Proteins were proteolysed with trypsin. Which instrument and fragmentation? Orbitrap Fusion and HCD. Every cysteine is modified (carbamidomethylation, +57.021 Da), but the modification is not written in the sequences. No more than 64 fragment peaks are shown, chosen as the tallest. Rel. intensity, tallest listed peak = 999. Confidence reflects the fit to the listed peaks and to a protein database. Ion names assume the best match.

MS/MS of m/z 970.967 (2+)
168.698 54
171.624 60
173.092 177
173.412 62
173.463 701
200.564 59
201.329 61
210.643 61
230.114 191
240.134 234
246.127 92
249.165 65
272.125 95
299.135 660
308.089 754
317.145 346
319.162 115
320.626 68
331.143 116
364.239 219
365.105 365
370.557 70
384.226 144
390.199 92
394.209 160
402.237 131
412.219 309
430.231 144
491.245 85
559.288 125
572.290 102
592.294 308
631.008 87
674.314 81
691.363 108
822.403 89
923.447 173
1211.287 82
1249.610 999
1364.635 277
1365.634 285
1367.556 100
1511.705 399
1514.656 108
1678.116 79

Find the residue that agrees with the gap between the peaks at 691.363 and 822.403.
The step is 131.040; methionine (M) has residue mass 131.040 and matches it.

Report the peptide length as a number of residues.
19 residues.

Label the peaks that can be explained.
173.092 -> b(2); 230.114 -> b(3); 299.135 -> b(4)-H2O; 317.145 -> b(4); 319.162 -> y(3); 390.199 -> y(4); 402.237 -> a(5); 412.219 -> b(5)-H2O; 430.231 -> b(5); 491.245 -> y(5); 559.288 -> b(6)-H2O; 592.294 -> y(6); 674.314 -> b(7)-H2O; 691.363 -> y(7); 822.403 -> y(8); 923.447 -> y(9); 1249.610 -> y(12); 1364.635 -> y(13); 1365.634 -> y(13) M+1; 1511.705 -> y(14)

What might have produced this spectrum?
TAGSIFDPTQTMVTTAGDK, 0.99

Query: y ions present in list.
y3, y4, y5, y6, y7, y8, y9, y12, y13 and y14.

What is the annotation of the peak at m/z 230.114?
m/z 230.114, ion b(3), the first 3 residues (TAG), charge 1+.